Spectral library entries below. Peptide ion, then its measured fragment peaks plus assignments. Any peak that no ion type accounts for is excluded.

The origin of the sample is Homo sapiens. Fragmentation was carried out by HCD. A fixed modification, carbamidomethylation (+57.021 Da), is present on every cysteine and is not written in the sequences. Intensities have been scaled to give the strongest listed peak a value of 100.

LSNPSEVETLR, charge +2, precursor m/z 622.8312
173.129 4 a2
175.120 8 y1
201.124 4 b2
389.252 9 y3
465.750 37 y8²⁺
514.258 5 y9-NH3²⁺
518.297 9 y4
522.773 4 y9²⁺
617.364 17 y5
833.441 23 y7
930.494 100 y8
1044.538 12 y9
1131.575 10 y10
How sure: confident, 99%